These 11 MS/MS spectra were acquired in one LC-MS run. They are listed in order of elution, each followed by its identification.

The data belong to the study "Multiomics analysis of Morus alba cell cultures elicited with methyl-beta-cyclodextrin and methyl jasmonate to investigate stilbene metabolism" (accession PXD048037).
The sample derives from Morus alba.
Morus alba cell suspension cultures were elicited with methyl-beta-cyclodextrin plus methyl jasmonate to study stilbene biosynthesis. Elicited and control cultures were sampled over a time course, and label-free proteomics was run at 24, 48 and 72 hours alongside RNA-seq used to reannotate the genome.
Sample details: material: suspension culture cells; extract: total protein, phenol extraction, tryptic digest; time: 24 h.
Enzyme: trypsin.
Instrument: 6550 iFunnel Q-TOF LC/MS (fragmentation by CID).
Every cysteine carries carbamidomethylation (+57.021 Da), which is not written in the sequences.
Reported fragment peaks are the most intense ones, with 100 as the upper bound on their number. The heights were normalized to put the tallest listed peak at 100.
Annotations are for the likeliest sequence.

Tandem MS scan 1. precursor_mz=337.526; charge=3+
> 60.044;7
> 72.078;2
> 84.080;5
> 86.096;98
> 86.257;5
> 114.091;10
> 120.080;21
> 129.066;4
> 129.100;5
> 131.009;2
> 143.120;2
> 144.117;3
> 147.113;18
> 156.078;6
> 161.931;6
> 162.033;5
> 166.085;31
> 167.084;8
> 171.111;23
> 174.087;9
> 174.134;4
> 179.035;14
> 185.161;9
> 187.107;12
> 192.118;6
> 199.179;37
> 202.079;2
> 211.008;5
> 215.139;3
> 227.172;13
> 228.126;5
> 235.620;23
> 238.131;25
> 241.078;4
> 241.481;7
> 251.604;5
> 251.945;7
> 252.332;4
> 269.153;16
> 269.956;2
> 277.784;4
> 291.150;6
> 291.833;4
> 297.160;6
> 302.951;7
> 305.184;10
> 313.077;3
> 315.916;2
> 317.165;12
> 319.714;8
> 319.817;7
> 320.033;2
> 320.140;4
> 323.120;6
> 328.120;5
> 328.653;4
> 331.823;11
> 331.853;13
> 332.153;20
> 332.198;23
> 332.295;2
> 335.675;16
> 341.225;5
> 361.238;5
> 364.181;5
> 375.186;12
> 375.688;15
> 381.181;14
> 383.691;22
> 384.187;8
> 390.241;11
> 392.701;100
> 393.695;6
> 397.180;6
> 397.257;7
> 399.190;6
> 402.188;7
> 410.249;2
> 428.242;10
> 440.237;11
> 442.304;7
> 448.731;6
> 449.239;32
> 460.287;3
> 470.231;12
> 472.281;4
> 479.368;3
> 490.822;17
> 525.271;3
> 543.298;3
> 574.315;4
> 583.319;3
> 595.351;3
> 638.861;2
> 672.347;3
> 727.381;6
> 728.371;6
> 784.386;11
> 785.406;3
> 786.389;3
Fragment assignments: 392.70: y8^2+, 86.10: immonium L/I, 199.18: a2, 449.24: y9^2+, 235.62: y4^2+, 171.11: int. IG, 383.69: y8-18^2+, 147.11: y1, 335.68: y6^2+, 381.18: y3-18, 227.17: b2, 331.85: precursor-17^3+, 470.23: y4, 784.39: y8, 440.24: y9-18^2+, 428.24: b5, 384.19: y8-17^2+, 60.04: immonium S, 727.38: y7, 399.19: y3, 129.10: y1-18, 364.18: y7^2+, 84.08: immonium K-17, 583.32: y5, 202.08: int. GGS
Proposed peptide: LIGGSLADHK [0.99]

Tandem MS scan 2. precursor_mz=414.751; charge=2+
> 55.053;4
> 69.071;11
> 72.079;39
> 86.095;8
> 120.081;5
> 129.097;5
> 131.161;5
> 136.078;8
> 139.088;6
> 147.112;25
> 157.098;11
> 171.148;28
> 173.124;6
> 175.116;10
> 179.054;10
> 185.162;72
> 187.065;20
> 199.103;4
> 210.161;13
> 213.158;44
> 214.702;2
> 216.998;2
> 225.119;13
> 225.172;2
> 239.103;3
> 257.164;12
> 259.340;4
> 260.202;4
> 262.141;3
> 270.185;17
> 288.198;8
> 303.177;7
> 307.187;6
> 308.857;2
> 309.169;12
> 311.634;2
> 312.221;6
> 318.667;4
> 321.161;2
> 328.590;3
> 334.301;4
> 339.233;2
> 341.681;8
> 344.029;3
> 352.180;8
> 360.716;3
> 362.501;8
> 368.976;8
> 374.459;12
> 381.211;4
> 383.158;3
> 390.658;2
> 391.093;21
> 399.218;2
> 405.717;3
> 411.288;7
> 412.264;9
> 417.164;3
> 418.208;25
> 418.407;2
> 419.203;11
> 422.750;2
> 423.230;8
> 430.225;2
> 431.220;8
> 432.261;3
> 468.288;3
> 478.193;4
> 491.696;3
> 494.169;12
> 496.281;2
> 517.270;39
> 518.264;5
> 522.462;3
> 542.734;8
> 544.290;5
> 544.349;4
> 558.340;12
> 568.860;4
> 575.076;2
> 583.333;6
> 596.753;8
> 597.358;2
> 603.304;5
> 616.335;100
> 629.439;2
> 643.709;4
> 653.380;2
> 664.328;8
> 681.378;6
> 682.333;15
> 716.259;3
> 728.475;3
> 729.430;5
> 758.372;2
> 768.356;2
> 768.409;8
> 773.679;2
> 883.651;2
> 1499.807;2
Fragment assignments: 616.34: y6, 185.16: a2, 213.16: b2, 72.08: immonium V, 517.27: y5, 418.21: y4, 175.12: y1, 86.10: immonium L/I, 411.29: b4, 303.18: y3, 312.22: b3, 729.43: y7, 597.36: b6
Proposed peptide: VLVVDAGR [0.99]

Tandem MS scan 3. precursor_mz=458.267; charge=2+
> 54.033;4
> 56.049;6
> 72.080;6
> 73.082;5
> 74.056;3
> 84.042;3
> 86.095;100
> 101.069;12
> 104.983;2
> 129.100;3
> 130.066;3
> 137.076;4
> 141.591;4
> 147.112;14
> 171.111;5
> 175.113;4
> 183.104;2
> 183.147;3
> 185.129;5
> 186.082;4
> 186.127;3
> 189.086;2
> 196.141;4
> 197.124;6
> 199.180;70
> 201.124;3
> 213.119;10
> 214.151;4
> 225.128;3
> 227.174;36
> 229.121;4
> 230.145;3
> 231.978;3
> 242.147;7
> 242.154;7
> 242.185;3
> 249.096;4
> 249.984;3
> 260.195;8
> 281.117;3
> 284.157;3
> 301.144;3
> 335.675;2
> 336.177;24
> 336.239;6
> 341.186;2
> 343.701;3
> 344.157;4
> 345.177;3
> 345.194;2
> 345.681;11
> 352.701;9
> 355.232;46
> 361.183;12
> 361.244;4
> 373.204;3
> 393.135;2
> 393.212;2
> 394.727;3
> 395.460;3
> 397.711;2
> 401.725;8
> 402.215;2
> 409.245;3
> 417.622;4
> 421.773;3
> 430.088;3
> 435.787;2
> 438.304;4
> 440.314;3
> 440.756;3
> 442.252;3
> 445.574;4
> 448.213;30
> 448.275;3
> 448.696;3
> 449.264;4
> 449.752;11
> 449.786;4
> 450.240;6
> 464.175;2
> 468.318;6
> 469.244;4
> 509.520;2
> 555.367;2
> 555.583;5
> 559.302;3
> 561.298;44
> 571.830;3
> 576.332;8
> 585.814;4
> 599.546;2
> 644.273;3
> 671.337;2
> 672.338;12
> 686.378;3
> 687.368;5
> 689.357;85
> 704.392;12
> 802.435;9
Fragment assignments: 86.10: immonium L/I, 689.36: y6, 199.18: a2, 355.23: b3, 561.30: y5, 227.17: b2, 448.21: y4, 336.18: y6-18^2+, 361.18: y3, 672.34: y6-17, 449.75: precursor-17^2+, 802.44: y7, 401.73: y7^2+, 242.15: int. LQ, 468.32: b4, 449.26: precursor-18^2+, 344.16: y3-17, 345.18: y6^2+, 201.12: int. IS, 671.34: y6-18, 393.21: y7-17^2+
Proposed peptide: ILQISGER [0.95]

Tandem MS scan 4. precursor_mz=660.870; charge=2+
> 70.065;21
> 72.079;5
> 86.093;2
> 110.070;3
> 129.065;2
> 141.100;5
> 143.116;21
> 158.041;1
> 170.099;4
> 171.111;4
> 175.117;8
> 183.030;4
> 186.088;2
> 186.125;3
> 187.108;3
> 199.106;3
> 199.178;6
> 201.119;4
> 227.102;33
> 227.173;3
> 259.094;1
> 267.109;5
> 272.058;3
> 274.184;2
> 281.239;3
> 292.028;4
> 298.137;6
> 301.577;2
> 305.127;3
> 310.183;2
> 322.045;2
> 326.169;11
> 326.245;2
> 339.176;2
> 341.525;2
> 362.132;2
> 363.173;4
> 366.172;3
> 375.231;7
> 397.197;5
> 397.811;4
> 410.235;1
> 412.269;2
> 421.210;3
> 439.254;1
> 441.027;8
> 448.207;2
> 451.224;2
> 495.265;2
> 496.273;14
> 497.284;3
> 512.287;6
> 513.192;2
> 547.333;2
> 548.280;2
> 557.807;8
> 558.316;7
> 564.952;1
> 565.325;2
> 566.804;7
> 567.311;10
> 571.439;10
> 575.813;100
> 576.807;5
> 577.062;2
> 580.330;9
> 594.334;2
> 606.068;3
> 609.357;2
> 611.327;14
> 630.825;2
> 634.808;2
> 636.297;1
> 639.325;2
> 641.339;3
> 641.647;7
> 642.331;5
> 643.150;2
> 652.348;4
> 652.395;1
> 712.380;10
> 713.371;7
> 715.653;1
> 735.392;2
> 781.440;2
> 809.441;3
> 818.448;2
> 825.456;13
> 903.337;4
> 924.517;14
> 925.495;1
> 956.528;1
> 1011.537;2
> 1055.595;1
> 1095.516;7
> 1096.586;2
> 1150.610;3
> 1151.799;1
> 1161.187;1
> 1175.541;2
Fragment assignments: 575.81: y10^2+, 227.10: int. PE, 70.07: immonium P, 143.12: a2, 611.33: y11^2+, 496.27: b5, 924.52: y8, 825.46: y7, 326.17: int. PEV, 712.38: y6, 175.12: y1, 566.80: y10-18^2+, 375.23: y3, 512.29: y4, 298.14: int. APE, 72.08: immonium V, 267.11: int. EH, 397.20: b4, 171.11: b2, 652.35: precursor-17^2+, 641.34: y5, 1150.61: y10, 199.11: int. PE-28, 809.44: b8, 110.07: immonium H, 781.44: a8, 451.22: int. IAEH, 86.09: immonium L/I, 495.27: y4-17, 639.33: int. PEVIAE, 274.18: y2, 609.36: b6, 439.25: int. PEVI
Proposed peptide: VAPEVIAEHTVR [0.99]

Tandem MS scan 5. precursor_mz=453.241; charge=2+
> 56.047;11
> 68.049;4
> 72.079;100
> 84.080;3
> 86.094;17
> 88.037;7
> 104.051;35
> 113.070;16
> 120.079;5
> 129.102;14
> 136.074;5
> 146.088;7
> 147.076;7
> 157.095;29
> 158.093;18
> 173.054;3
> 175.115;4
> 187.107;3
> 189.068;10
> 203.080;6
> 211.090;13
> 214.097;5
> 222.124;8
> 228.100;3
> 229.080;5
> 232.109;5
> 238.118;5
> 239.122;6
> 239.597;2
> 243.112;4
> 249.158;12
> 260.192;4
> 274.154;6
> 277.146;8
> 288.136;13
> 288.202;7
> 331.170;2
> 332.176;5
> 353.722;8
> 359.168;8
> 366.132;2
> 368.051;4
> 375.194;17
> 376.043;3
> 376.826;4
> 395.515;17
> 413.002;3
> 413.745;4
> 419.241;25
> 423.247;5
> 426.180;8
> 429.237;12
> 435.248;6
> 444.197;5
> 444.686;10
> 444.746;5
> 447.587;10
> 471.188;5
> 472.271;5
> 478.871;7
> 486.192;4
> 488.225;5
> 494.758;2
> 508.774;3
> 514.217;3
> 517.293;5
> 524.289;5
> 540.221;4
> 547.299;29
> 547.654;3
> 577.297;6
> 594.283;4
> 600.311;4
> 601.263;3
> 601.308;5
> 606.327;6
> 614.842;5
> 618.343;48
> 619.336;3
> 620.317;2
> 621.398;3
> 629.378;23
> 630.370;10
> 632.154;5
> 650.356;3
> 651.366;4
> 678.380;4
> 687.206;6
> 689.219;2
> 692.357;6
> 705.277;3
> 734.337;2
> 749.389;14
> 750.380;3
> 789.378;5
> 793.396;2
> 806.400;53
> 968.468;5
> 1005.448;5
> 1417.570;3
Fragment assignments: 72.08: immonium V, 806.40: y7, 618.34: y5, 104.05: immonium M, 157.10: b2, 547.30: y4, 419.24: y3, 158.09: y1-17, 375.19: y6^2+, 86.09: immonium L/I, 129.10: a2, 749.39: y6, 288.14: b3, 189.07: int. GM, 359.17: b4, 288.20: y2, 274.15: y4^2+, 601.31: y5-17, 789.38: y7-17
Proposed peptide: VGMAQMLR [0.99]

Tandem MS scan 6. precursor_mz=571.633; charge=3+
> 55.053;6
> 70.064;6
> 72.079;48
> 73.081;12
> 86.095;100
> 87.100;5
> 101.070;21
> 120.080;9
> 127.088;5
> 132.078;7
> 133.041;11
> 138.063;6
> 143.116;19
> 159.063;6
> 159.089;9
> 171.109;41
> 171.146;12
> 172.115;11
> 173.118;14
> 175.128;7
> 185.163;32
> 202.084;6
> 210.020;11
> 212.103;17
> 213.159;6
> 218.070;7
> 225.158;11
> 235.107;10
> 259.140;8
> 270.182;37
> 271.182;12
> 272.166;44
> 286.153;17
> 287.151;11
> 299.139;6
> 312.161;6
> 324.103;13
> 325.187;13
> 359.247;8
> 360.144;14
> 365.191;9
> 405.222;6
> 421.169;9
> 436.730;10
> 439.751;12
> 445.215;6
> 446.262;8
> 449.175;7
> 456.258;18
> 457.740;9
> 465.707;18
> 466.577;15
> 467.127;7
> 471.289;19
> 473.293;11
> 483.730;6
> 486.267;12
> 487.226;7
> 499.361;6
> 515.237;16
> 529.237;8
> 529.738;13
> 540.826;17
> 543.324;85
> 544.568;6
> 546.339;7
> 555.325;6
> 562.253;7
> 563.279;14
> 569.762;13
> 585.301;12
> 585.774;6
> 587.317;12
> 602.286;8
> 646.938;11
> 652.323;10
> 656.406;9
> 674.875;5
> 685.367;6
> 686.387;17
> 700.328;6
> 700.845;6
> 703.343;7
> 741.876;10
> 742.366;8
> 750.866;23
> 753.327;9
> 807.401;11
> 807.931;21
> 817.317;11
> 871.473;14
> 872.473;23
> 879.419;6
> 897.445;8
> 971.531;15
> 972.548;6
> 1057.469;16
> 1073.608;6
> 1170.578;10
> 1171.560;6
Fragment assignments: 86.10: immonium L/I, 543.32: y5, 72.08: immonium V, 272.17: y5^2+, 185.16: a2, 750.87: y13^2+, 1057.47: b9, 133.04: immonium C(cam), 807.40: y14^2+, 1170.58: b10, 656.41: y6, 529.24: b9^2+, 259.14: y2-17, 897.45: b8, 585.77: b10^2+, 70.06: immonium P, 213.16: b2, 879.42: b8-18
Proposed peptide: VLTPHADYCLPGITR [0.90]

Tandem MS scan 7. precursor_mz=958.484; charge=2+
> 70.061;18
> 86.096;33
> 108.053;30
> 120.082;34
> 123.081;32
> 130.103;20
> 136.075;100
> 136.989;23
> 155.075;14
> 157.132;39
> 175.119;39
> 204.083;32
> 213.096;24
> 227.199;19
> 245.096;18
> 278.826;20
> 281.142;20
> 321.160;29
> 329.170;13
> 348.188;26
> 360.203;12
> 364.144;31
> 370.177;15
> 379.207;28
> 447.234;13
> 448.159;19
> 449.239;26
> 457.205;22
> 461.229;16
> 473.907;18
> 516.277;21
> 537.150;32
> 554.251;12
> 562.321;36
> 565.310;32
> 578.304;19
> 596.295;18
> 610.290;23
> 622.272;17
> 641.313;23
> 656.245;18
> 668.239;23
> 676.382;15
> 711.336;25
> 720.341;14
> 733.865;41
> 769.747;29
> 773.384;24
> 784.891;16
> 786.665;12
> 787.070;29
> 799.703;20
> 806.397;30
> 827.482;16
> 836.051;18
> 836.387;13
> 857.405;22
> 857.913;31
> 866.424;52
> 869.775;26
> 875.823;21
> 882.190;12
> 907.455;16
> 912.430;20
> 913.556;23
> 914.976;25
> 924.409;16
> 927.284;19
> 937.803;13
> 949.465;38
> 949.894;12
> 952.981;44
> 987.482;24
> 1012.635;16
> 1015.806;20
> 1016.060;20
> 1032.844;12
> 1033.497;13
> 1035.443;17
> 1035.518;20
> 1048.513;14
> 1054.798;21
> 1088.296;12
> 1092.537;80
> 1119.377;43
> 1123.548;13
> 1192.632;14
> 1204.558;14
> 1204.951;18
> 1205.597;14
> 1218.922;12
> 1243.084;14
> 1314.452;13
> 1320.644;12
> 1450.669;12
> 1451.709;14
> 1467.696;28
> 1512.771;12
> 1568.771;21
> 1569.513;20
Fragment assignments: 136.08: immonium Y, 1092.54: y10, 866.42: y15^2+, 157.13: a2, 175.12: y1, 949.47: precursor-18^2+, 120.08: immonium F, 86.10: immonium L/I, 565.31: y5, 857.91: y15-17^2+, 806.40: b7-18, 379.21: y3, 1467.70: y13, 348.19: b3, 449.24: b4, 711.34: b6, 857.41: y15-18^2+, 1568.77: y14, 1035.52: y9, 578.30: b5-18, 784.89: y14^2+, 907.46: y8, 1123.55: b10, 1320.64: y12, 1450.67: y13-17
Proposed peptide: ALYTFDIGQNDLSVGFR [0.99]

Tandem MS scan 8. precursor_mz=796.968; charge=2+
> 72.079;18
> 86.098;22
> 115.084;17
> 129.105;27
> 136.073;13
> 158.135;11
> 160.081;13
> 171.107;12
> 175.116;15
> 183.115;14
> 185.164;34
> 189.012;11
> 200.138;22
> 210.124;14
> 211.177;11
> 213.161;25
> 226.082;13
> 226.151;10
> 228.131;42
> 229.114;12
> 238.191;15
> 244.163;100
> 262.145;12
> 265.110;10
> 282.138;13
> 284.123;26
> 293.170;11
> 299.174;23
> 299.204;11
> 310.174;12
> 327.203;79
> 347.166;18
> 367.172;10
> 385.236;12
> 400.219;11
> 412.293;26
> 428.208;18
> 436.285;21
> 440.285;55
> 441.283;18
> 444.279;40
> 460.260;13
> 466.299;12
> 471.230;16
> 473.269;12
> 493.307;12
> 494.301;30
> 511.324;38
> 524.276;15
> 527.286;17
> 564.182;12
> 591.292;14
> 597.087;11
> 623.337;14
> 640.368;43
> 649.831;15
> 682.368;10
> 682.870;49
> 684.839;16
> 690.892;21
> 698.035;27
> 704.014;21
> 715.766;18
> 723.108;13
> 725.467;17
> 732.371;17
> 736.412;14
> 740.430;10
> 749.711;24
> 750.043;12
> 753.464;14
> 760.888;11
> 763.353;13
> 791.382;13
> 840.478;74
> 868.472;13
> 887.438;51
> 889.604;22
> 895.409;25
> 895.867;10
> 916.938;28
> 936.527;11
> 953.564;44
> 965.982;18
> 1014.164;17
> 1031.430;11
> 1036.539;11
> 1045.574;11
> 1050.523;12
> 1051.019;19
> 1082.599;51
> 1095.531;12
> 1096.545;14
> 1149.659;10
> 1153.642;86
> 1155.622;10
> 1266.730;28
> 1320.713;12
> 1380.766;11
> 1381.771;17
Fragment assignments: 244.16: y2, 1153.64: y11, 327.20: b3, 840.48: y8, 440.29: b4, 1082.60: y10, 953.56: y9, 640.37: b6, 444.28: y4, 511.32: b5, 185.16: a2, 494.30: b5-17, 1266.73: y12, 412.29: a4, 213.16: b2, 299.17: int. NLA, 86.10: immonium L/I, 690.89: y13^2+, 72.08: immonium V, 1381.77: y13 isotope, 725.47: y7, 623.34: b6-17, 753.46: b7, 736.41: b7-17, 868.47: b8, 310.17: b3-17, 493.31: b5-18, 1380.77: y13, 936.53: y9-17, 299.20: a3, 1149.66: b11, 740.43: y14^2+, 682.37: y13-17^2+
Proposed peptide: LVNLAEIDPLASLPK [0.99]

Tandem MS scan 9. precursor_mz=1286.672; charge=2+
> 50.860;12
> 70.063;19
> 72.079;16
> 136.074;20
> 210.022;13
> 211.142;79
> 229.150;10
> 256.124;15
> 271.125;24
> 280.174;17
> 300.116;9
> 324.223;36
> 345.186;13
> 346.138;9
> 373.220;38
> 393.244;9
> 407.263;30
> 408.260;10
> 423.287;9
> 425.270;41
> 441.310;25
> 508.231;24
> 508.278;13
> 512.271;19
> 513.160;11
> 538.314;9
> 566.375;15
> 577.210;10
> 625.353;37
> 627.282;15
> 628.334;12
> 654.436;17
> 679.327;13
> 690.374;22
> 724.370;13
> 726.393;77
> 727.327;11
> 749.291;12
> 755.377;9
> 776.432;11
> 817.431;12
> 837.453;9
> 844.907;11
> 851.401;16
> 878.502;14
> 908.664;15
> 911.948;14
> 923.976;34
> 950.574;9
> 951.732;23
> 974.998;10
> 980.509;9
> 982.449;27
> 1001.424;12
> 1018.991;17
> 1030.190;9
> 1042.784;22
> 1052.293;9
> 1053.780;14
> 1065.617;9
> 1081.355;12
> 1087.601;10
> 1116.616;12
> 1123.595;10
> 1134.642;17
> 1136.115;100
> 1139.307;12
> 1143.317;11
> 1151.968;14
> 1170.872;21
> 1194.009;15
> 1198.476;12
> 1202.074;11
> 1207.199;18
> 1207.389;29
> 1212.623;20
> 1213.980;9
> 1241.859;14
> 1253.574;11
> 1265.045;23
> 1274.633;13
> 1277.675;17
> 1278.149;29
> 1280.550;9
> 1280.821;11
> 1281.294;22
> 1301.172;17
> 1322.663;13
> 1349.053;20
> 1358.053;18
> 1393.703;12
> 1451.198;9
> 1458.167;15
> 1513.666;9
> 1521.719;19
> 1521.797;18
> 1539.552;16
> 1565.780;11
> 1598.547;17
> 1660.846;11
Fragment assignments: 1136.12: y21^2+, 726.39: b7, 373.22: y3, 625.35: b6, 923.98: y17^2+, 1278.15: precursor-17^2+, 512.27: b5, 70.06: immonium P, 1277.68: precursor-18^2+, 72.08: immonium V, 724.37: y6, 1322.66: y12, 1393.70: y13, 1565.78: b15, 837.45: y7
Proposed peptide: SDVPIITPNELAEADGLLFGFPTR [0.90]

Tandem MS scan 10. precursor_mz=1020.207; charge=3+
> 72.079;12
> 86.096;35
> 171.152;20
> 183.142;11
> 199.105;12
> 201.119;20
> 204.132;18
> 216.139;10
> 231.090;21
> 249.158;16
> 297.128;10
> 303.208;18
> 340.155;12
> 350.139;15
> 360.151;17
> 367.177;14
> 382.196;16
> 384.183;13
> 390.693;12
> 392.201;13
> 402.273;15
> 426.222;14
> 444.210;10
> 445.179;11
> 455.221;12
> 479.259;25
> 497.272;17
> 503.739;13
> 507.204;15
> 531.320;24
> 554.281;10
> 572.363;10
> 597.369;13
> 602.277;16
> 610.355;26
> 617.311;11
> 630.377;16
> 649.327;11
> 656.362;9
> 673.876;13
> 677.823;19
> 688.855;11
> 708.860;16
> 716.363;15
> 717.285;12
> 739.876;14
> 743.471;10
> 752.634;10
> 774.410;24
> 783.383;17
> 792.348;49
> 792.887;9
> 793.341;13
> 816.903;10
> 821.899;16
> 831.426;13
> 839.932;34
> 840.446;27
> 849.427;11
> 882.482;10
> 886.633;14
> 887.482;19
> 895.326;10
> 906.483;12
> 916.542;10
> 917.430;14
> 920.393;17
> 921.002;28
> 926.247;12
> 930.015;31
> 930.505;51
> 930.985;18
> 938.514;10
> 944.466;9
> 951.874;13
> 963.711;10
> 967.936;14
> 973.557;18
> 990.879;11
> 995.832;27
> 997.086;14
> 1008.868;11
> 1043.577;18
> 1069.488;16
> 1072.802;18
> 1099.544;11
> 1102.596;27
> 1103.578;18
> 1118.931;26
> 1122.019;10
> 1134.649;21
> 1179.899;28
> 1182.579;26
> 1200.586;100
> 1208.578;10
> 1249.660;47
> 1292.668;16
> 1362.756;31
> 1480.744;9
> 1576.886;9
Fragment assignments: 1200.59: b12, 792.35: b8, 1249.66: y11, 86.10: immonium L/I, 1362.76: y12, 930.02: y18^2+, 921.00: y18-18^2+, 1102.60: y10, 1182.58: b12-18, 531.32: y5, 204.13: y2, 303.21: y3, 973.56: y9, 497.27: int. PGGATL, 1069.49: b11-18, 630.38: y6, 402.27: y4, 72.08: immonium V, 743.47: y7, 1576.89: y14
Proposed peptide: LGYGEQGSPPTIPGGATLIFETELVEVVGK [0.90]

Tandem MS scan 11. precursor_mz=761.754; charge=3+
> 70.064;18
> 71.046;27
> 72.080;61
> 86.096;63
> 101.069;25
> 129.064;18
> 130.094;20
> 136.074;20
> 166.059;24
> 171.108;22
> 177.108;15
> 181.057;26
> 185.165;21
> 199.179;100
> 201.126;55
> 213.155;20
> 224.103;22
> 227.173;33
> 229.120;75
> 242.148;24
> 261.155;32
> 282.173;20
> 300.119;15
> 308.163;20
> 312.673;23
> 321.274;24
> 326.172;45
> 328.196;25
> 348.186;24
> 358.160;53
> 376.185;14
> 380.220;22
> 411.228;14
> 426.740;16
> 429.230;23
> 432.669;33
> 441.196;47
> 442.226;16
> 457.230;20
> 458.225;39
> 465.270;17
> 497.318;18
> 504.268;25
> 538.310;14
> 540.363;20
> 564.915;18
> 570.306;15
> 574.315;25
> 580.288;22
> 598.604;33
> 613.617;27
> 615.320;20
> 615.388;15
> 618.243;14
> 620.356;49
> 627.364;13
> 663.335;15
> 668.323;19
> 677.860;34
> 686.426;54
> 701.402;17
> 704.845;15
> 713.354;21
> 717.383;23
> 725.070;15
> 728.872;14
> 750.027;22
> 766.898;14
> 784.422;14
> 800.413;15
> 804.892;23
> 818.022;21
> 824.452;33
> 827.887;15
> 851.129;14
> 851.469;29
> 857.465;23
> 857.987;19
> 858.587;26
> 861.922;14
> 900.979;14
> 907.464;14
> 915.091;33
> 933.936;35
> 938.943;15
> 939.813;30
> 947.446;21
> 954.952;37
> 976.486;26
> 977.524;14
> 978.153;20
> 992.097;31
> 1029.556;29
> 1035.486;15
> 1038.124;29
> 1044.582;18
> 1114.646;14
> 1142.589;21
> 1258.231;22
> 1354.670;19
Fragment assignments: 229.12: b2, 86.10: immonium L/I, 72.08: immonium V, 201.13: a2, 686.43: y6, 358.16: b3, 620.36: y11^2+, 441.20: int. DPID, 326.17: int. DPI, 677.86: y12^2+, 1029.56: y9, 717.38: b6, 857.47: y15^2+, 457.23: b4, 1044.58: b9, 70.06: immonium P, 570.31: b5, 615.39: y5
Proposed peptide: DLEVLFLVDPIDEVAIQNLK [0.99]